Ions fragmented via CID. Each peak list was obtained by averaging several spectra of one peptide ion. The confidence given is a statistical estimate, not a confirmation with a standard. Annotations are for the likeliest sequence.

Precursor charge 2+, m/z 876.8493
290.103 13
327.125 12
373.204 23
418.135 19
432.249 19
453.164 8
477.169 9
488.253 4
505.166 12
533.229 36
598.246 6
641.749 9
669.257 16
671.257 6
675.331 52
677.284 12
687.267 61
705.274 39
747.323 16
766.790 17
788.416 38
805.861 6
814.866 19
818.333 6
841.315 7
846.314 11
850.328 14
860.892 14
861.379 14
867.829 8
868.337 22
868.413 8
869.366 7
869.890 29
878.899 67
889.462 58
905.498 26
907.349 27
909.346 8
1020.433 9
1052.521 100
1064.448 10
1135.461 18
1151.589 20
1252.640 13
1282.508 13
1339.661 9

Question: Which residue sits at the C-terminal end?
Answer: K (lysine).

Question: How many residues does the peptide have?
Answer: Length: 14 residues.

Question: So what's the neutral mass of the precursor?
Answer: Using (m/z − 1.00728) × 2, the mass is 1751.684 Da.

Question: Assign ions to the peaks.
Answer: 290.103 is b3-H2O | 373.204 is y3 | 453.164 is b4-H2O | 533.229 is y4 | 641.749 is y10^2 | 747.323 is y6 | 766.790 is y12^2 | 818.333 is a7 | 846.314 is b7 | 867.829 is parent-H2O^2 | 868.337 is parent-NH3^2 | 907.349 is y7 | 1020.433 is y8 | 1135.461 is y9 | 1282.508 is y10

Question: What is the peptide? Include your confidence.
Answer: GYSYM[+15.9949]DIC[+57.0215]DVC[+57.0215]PEK
Assignment confidence: 0.99